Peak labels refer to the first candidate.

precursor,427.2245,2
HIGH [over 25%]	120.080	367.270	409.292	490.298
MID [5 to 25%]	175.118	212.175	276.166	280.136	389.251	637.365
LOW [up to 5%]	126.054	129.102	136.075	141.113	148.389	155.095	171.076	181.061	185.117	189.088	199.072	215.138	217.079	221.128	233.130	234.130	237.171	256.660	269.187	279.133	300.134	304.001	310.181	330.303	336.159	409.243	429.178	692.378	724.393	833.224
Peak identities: 175.12 y1 +R, 276.17 y2 +T, 389.25 y3 +L, 490.30 y4 +T, 637.37 y5 +F, 724.39 y6 +S, 217.08 b2 +ES, 310.18 y5-18(2+), 199.07 b2-18, 189.09 a2, 336.16 a3, 120.08 imm F
Best hit: ESFTLTR
ID confidence: 99%
Mods: none
Molecular formula: C37H60N10O13
Monoisotopic mass: 852.4341 Da
Error: +0.4 ppm
Share of listed intensity explained: 35%
Bond coverage: 6 of 6
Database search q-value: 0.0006
Neutral mass: 852.434 Da
Order taken from the database: none

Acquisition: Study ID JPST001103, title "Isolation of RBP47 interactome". The sample was sourced from Arabidopsis thaliana. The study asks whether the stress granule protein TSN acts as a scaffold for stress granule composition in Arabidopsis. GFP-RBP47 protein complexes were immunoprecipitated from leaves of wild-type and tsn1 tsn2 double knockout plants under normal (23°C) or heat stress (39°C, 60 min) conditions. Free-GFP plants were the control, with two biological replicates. Leaf extracts immunoprecipitated with anti-GFP magnetic beads (µMACS), on-bead trypsin digestion, stage-tip desalting; nanoLC C18 (Waters BEH, 25 cm) on Orbitrap Eclipse, DDA HCD, label-free iBAQ quantification in MaxQuant. Conditions of this sample: material: leaf; extract: anti-GFP immunoprecipitate, on-bead tryptic digest. Proteolysis was carried out with trypsin.